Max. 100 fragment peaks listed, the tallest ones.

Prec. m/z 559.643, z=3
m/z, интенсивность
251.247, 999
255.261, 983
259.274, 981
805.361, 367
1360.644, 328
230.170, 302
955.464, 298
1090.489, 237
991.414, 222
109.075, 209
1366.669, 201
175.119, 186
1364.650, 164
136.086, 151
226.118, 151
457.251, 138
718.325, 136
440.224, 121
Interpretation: (+229.16)-K(+229.16)VADSC(+57.02)TGPQR [99%]
PTMs: a TMT 6/10/11-plex tag on the N-terminus, a TMT 6/10/11-plex tag on K1 and carbamidomethylation on C6; Elemental formula: C64[13C]8H123N19[15N]2O22S; Matched intensity: 28%; Bond coverage: 6 of 10; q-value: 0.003; Measured neutral mass: 1675.907 Da
Marked peaks: 805.361 (y7), 230.170 (intact tag), 1090.489 (y10), 991.414 (y9), 175.119 (y1), 457.251 (y4), 718.325 (y6), 440.224 (y4-NH3)

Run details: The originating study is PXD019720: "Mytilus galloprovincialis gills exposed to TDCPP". Sample origin: Mytilus galloprovincialis. Sample details: run type: fraction series; material: gills; mixed conditions: control, solvent control (acetone) and TDCPP 10 µg/L at 7 and 28 days; extract: high pH reversed-phase peptide fraction; fraction: fraction 5. The peptides result from digestion with trypsin. Instrument for these spectra: LTQ Orbitrap Elite.